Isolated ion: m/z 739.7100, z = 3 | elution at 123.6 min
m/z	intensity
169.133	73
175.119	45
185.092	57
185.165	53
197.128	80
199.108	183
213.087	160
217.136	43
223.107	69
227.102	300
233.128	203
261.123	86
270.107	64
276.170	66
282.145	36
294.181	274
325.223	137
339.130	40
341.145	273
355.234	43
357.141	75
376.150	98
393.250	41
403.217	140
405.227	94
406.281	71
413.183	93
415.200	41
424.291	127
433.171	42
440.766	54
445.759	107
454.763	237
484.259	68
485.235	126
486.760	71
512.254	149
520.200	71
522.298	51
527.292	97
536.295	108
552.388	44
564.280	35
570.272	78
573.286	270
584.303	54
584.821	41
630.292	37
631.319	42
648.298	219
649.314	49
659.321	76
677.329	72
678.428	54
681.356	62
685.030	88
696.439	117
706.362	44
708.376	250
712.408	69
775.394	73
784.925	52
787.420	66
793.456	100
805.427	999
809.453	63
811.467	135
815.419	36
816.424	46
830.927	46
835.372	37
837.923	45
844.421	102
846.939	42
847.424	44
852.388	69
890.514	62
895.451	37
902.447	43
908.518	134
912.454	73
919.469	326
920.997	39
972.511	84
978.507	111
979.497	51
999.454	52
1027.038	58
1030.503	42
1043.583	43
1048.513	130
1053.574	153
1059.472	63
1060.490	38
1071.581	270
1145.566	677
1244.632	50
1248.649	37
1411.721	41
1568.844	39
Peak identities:
| m/z | ion |
|---|---|
| 294.181 | y2 +FK |
| 393.250 | y3 +V |
| 197.128 | y3 2+ |
| 708.376 | y6 +PSM |
| 805.427 | y7 +P |
| 403.217 | y7 2+ |
| 919.469 | y8 +N |
| 1048.513 | y9 +E |
| 1145.566 | y10 +P |
| 573.286 | y10 2+ |
| 1244.632 | y11 +V |
| 1568.844 | y14 +PVK |
| 784.925 | y14 2+ |
| 920.997 | y17 2+ +GSK |
| 978.507 | y18 2+ +D |
| 1027.038 | y19 2+ +P |
| 685.030 | y19 3+ |
| 261.123 | b2 +YP |
| 376.150 | b3 +D |
| 433.171 | b4 +G |
| 520.200 | b5 +S |
| 648.298 | b6 +K |
| 844.421 | b8 +PV |
| 972.511 | b9 +K |
| 486.760 | b9 2+ |
| 1071.581 | b10 +V |
| 536.295 | b10 2+ |
| 584.821 | b11 2+ +P |
| 1411.721 | b13 +EN |
| 706.362 | b13 2+ |
| 846.939 | b16 2+ +PPS |
| 912.454 | b17 2+ +M |
| 276.170 | y2-H2O |
| 787.420 | y7-H2O |
| 902.447 | y8-NH3 |
| 1030.503 | y9-H2O |
| 564.280 | y10-H2O 2+ |
| 630.292 | b6-H2O |
| 1053.574 | b10-H2O |
| 527.292 | b10-H2O 2+ |
| 837.923 | b16-H2O 2+ |
| 233.128 | a2 |
| 816.424 | a8 |
| 1043.583 | a10 |
| 185.092 | internal PS |
| 199.108 | internal PE-CO |
| 213.087 | internal PD |
| 227.102 | internal PE |
| 270.107 | internal PDG |
| 282.145 | internal PPS |
| 325.223 | internal KPV |
| 341.145 | internal PEN |
| 357.141 | internal PDGS |
| 413.183 | internal PPSM |
| 415.200 | internal PSMV |
| 424.291 | internal PVKV |
| 485.235 | internal PDGSK |
| 512.254 | internal PPSMV |
| 659.321 | internal PPSMVF |
Best match: YPDGSKPVKVPENPPSMVFK as its M+1 isotope - 0.90
Calculated mass: 2215.1347 Da | Share of listed intensity explained: 74% | Protein match: Transgelin (TAGLN, Q01995) | Location: 70-89 | Order not fixed by the main ion series: P7-V8, P15-S16, F19-K20

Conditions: Species of origin: Homo sapiens. Sample details: material: saphenous vein tissue; clinical group: varicose vein; extract: 0.5 M NaCl extract. Precursors were fragmented using HCD.